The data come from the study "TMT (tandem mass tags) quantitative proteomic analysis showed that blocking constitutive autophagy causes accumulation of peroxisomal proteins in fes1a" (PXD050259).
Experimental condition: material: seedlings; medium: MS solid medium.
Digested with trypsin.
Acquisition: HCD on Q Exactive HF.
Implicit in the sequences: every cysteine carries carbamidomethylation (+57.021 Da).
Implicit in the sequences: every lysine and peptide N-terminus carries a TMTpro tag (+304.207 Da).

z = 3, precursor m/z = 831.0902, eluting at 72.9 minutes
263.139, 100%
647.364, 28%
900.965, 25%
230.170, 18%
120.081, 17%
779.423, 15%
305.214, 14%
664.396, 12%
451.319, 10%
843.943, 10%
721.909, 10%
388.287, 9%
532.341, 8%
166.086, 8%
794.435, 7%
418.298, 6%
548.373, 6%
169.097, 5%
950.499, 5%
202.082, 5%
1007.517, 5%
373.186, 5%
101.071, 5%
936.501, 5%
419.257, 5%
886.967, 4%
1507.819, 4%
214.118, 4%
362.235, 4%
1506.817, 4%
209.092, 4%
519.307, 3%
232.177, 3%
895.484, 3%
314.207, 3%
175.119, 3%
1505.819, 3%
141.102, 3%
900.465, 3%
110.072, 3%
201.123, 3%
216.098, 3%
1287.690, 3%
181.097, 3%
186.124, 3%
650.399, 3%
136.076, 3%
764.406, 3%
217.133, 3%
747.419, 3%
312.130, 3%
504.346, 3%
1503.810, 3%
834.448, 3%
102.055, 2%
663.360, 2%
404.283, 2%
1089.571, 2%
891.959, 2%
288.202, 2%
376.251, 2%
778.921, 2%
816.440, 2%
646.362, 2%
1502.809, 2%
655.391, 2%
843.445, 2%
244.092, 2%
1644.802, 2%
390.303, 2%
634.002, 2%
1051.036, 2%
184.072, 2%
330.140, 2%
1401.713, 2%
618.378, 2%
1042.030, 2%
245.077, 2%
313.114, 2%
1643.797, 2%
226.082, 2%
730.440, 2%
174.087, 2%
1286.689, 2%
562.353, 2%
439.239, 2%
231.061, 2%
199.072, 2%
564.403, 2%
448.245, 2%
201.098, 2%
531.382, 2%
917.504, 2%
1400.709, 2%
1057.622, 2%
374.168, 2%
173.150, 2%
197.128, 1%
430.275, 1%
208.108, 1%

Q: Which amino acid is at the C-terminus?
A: Phenylalanine, symbol F.

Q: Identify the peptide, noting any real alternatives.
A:
- GGLDFTKDDENVNSQPF, 99%

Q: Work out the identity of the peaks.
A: 101.071 (Imm-Q); 102.055 (Imm-E); 120.081 (Imm-F); 166.086 (y1); 174.087 (internal NS-CO); 184.072 (internal NS-H2O); 186.124 (internal NV-CO); 202.082 (internal NS); 214.118 (internal NV); 216.098 (internal SQ); 226.082 (internal EN-H2O); 231.061 (internal DD); 244.092 (internal EN); 245.077 (internal DE); 263.139 (y2); 305.214 (whole tag); 312.130 (internal NSQ-H2O); 330.140 (internal NSQ); 362.235 (b1); 373.186 (y3-H2O); 374.168 (y3-NH3); 419.257 (b2); 504.346 (a3); 532.341 (b3); 647.364 (b4); 655.391 (b7-H2O++); 663.360 (internal KDD); 664.396 (b7++); 721.909 (b8++); 764.406 (internal TKDD); 779.423 (b9++); 794.435 (b5); 843.943 (b10++); 891.959 (b11-H2O++); 895.484 (b6); 900.965 (b11++); 950.499 (b12++); 1007.517 (b13++); 1042.030 (b14-H2O++); 1051.036 (b14++)

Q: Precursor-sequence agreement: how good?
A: The calculated m/z comes out at 831.0914, for an error of -1.4 ppm.